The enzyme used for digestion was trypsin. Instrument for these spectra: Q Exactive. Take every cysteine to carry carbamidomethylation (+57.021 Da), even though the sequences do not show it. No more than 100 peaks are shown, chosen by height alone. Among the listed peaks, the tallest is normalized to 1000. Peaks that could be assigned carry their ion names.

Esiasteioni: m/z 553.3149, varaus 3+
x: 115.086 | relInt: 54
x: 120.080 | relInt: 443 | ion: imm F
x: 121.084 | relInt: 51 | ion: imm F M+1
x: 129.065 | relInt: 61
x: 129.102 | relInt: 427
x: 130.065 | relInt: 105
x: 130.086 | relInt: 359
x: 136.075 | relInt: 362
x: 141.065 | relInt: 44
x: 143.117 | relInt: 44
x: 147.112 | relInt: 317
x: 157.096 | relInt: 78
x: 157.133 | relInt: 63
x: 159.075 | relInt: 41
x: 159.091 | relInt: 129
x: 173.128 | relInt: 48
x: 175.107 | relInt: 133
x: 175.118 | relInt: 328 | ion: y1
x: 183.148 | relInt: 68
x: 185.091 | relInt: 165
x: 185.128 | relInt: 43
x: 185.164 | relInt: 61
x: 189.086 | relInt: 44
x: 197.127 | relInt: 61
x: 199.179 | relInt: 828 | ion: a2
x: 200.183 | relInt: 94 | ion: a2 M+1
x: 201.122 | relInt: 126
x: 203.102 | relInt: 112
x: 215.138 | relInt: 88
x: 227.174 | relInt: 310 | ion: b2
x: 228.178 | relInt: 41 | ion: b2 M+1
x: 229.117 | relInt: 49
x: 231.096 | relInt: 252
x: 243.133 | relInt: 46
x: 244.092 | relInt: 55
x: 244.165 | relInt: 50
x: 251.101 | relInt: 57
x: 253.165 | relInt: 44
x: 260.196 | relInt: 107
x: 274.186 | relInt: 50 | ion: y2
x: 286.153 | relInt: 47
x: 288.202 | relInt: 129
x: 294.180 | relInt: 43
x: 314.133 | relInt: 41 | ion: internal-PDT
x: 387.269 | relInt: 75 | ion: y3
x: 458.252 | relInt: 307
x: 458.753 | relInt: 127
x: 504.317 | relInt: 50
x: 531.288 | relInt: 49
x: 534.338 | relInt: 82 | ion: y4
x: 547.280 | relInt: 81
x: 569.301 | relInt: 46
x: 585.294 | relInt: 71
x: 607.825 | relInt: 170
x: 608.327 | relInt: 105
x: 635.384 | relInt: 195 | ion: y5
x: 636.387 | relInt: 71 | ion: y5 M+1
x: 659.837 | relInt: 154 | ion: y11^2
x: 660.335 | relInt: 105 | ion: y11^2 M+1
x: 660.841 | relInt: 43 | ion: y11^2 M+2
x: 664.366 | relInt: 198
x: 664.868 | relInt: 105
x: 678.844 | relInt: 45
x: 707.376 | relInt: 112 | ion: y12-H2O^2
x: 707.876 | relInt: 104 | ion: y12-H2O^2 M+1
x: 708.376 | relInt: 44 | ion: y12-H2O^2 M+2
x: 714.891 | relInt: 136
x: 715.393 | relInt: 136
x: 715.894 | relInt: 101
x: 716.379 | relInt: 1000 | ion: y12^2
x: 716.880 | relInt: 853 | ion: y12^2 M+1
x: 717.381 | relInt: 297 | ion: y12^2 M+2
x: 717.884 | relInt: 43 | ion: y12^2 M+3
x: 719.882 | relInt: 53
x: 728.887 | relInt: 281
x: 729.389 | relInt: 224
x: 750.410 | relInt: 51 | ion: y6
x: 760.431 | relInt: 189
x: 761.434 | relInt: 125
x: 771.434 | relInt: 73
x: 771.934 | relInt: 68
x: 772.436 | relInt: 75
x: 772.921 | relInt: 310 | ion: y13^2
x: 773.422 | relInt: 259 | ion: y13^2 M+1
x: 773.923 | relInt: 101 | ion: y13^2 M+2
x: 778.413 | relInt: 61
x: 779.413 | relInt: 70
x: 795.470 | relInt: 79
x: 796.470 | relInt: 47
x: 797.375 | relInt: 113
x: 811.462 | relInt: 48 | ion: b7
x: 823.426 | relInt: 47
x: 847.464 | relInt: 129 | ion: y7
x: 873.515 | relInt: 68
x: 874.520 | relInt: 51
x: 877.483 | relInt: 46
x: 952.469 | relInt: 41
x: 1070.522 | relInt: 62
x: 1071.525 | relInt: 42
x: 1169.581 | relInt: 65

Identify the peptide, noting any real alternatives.
LLLARDEPDTFLVR
Posterior probability: 99%

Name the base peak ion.
m/z 716.379 = y12^2; the last 12 residues (LARDEPDTFLVR), charge 2+.

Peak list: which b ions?
b2 and b7.

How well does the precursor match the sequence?
That is an error of +1.8 ppm, since the calculated m/z is 553.3139.

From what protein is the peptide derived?
protein-tyrosine-phosphatase (PTPN6, A0A671WLW3), residues 123 to 136.